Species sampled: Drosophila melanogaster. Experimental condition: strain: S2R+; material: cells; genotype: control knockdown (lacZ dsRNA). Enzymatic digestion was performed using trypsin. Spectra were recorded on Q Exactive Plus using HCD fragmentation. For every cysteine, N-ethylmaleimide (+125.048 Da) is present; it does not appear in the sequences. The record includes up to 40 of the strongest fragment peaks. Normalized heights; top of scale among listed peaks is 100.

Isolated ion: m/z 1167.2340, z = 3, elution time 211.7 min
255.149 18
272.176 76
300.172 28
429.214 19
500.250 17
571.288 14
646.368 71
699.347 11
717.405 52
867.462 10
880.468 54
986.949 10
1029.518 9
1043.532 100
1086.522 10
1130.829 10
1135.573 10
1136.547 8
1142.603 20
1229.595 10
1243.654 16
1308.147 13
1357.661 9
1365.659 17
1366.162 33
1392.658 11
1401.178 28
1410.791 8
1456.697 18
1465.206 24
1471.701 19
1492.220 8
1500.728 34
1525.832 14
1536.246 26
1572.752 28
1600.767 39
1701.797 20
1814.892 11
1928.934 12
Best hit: WIEAAQADTAATVDKNLETCTVYYAPINFR [secure]
Chemical formula: C157H235N39O50S
Calculated monoisotopic mass: 3498.6766 Da
Matched intensity: 88%
Neutral mass: 3498.680 Da
Residues the ladder does not order: W1-I2, T9-V13, D14-K15, P26-R30
Assignments:
272.176 → a2
300.172 → b2
429.214 → b3
500.250 → b4
571.288 → b5
646.368 → y5
699.347 → b6
717.405 → y6
880.468 → y7
1043.532 → y8
1086.522 → y17++
1142.603 → y9
1243.654 → y10
1308.147 → y22++
1365.659 → y23++
1366.162 → y23++ iso1
1392.658 → y24-NH3++
1401.178 → y24++
1456.697 → y25-NH3++
1465.206 → y25++
1471.701 → y11
1492.220 → y26-NH3++
1500.728 → y26++
1536.246 → y27++
1572.752 → y12
1600.767 → y28++
1701.797 → y13
1814.892 → y14
1928.934 → y15